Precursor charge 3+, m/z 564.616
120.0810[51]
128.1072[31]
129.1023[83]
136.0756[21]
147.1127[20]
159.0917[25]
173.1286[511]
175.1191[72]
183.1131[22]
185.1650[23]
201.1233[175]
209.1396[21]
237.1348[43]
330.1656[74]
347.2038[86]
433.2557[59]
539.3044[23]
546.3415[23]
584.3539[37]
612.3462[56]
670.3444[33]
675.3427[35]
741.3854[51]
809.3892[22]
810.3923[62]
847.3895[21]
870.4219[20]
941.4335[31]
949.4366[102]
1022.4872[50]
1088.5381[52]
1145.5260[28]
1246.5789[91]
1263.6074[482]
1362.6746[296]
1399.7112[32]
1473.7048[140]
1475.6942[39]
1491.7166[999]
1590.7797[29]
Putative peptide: TVEVPYRGDVNDTAR, very high, 99%
Formula: C71H114N22O26; Monoisotopic mass: 1690.8275 Da; Cleavages seen: 8 of 14; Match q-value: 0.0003; From protein: GMP reductase (NEMVEDRAFT_v1g111108, A7SAK8); Species: Nematostella vectensis; Residues the ladder does not order: P5-R7, G8-D9, V10-D12, T13-A14
Fragment assignments:
| m/z | ion |
|---|---|
| 175.1191 | y1 |
| 347.2038 | y3 |
| 675.3427 | y6 |
| 847.3895 | y8 |
| 1263.6074 | y11 |
| 1362.6746 | y12 |
| 1491.7166 | y13 |
| 1590.7797 | y14 |
| 201.1233 | b2 |
| 330.1656 | b3 |
| 1246.5789 | y11-NH3 |
| 1473.7048 | y13-H2O |
| 183.1131 | b2-H2O |
| 173.1286 | a2 |
| 136.0756 | Imm-Y |

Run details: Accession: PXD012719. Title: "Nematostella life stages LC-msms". Organism of origin: Nematostella vectensis. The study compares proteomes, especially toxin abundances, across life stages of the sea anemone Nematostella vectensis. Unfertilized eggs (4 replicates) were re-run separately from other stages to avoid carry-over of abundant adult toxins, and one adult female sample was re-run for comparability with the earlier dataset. Proteins were digested with trypsin. The experiment used Q Exactive as its mass spectrometer. Peaks come from MaxQuant's processed lists, in which most multiply charged fragments are given as 1+.